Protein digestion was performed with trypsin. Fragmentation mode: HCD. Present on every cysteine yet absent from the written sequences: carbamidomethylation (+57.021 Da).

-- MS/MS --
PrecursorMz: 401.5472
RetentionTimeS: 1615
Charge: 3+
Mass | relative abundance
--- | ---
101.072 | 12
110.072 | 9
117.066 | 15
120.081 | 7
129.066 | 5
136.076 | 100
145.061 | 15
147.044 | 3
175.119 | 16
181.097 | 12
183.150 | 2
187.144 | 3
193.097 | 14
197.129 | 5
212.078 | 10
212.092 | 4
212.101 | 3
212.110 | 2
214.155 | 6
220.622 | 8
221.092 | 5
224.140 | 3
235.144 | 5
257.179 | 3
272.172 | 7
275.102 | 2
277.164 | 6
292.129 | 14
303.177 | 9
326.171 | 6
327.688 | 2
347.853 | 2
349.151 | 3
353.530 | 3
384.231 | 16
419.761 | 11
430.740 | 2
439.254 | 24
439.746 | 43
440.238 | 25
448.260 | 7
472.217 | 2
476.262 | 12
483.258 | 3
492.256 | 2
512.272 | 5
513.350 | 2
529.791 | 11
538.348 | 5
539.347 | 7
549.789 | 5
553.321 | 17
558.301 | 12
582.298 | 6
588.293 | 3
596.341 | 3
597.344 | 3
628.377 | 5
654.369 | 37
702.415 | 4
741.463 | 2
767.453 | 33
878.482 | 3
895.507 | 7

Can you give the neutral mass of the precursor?
Neutral mass: 1201.620 Da; formula: (m/z − 1.00728) × 3.

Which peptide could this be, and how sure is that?
SGYQLTLHQR
ID confidence: 99%

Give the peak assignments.
101.072 is immonium Q, 110.072 is immonium H, 117.066 is a2, 136.076 is immonium Y, 145.061 is b2, 175.119 is y1, 193.097 is int. GY-28, 212.110 is y3-17^2, 220.622 is y3^2, 221.092 is int. GY, 277.164 is y4^2, 292.129 is int. YQ, 303.177 is y2, 327.688 is y5^2, 349.151 is int. GYQ, 353.530 is y8^3, 384.231 is y6^2, 439.254 is y7-18^2, 439.746 is y7-17^2, 440.238 is y3, 448.260 is y7^2, 529.791 is y8^2, 549.789 is y9-17^2, 553.321 is y4, 558.301 is y9^2, 654.369 is y5, 767.453 is y6, 878.482 is y7-17, 895.507 is y7